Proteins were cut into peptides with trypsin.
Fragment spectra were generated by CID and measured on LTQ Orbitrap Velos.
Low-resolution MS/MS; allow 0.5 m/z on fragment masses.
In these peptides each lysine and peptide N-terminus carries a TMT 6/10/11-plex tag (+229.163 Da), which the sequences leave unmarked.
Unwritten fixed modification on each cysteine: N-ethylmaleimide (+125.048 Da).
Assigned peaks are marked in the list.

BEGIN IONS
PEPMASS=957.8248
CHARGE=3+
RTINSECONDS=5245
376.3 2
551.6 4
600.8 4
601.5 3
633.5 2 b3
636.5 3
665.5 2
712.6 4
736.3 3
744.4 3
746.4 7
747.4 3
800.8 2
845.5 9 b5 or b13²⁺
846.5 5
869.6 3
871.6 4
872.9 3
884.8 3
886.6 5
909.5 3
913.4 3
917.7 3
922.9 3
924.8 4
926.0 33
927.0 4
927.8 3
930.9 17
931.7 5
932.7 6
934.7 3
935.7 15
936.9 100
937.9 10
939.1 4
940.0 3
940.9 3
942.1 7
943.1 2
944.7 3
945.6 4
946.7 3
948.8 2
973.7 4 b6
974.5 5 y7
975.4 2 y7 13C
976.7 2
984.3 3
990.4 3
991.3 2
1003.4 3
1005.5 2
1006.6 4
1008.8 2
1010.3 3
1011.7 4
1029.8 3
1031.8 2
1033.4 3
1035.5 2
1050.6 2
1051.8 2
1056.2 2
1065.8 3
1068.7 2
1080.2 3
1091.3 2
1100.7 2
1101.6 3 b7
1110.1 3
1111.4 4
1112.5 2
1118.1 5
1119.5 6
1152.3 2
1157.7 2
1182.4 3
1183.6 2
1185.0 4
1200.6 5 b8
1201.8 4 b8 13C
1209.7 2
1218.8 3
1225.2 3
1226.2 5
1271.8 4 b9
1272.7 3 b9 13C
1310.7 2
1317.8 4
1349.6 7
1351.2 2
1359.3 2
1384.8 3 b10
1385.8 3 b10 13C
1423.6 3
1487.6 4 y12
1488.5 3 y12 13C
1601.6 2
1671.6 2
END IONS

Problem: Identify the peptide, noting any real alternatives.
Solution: FQQLVQQVALGTM[Oxidation]AHCQNLTDR, probability 99%

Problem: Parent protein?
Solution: Elongation factor Ts, mitochondrial (Tsfm, Q9CZR8), residues 133 to 154.

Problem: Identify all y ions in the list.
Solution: y7 and y12.

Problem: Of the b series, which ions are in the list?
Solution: b3, b6, b7, b8, b9 and b10.